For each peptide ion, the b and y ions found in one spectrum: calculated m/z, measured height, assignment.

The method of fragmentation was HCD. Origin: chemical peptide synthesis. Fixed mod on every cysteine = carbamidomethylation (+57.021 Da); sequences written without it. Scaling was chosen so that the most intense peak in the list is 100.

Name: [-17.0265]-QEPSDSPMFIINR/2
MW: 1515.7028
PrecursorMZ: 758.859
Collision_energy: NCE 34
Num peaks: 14
175.119 20 y1
289.162 20 y2
338.135 6 b3
402.246 39 y3
445.749 5 y7^2
515.330 31 y4
627.226 12 b6
638.821 8 y11^2
662.398 26 y5
793.439 13 y6
890.492 100 y7
977.524 40 y8
1092.551 18 y9
1179.583 19 y10

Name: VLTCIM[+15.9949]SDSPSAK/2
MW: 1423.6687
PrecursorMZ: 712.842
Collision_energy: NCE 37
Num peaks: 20
147.113 19 y1
213.160 77 b2
218.150 18 y2
305.182 13 y3
314.207 14 b3
402.235 100 y4
419.684 3 y8^2
474.238 5 b4
476.226 4 y9^2
489.267 77 y5
556.242 6 y10^2
587.322 1 b5
604.294 18 y6
606.765 2 y11^2
691.326 56 y7
838.361 56 y8
951.445 28 y9
1111.476 12 y10
1212.524 11 y11
1325.608 1 y12

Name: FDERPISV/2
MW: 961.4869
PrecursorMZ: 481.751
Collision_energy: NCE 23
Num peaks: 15
118.086 27 y1
205.118 81 y2
263.103 33 b2
323.153 5 b5^2
379.695 10 b6^2
392.145 3 b3
415.255 10 y4
423.211 41 b7^2
548.246 16 b4
571.356 13 y5
645.299 2 b5
700.399 72 y6
758.383 100 b6
815.426 67 y7
845.415 55 b7

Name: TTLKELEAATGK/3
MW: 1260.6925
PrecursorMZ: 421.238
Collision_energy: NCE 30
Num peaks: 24
147.113 22 y1
188.613 3 y4^2
203.103 45 b2
204.134 61 y2
224.132 5 y5^2
305.182 87 y3
316.187 1 b3
343.708 2 b6^2
345.195 2 y7^2
376.219 67 y4
408.229 2 b7^2
444.282 6 b4
447.256 100 y5
473.764 64 y9^2
530.306 35 y10^2
573.324 22 b5
576.299 39 y6
580.830 22 y11^2
686.408 15 b6
689.383 27 y7
815.451 7 b7
818.425 54 y8
886.488 3 b8
946.520 12 y9

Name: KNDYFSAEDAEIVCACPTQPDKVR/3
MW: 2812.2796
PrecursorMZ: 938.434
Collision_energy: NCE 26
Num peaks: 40
175.119 15 y1
243.145 6 b2
358.172 16 b3
402.282 15 y3
470.764 38 y8^2
521.235 6 b4
535.725 5 b9^2
550.779 26 y9^2
571.243 12 b10^2
586.298 11 y10^2
614.362 49 y5
635.765 26 b11^2
666.313 30 y11^2
668.304 15 b5
692.307 18 b12^2
715.848 28 y12^2
741.841 5 b13^2
755.336 6 b6
772.390 12 y13^2
821.856 8 b14^2
826.373 9 b7
836.911 4 y14^2
857.375 5 b15^2
872.429 19 y15^2
929.943 20 y16^2
940.521 100 y8
955.416 8 b8
1029.983 12 y18^2
1070.443 11 b9
1073.499 39 y19^2
1100.552 34 y9
1147.033 29 y20^2
1171.589 25 y10
1228.565 15 y21^2
1270.522 30 b11
1286.078 11 y22^2
1331.620 25 y11
1343.100 16 y23^2
1383.606 13 b12
1430.688 8 y12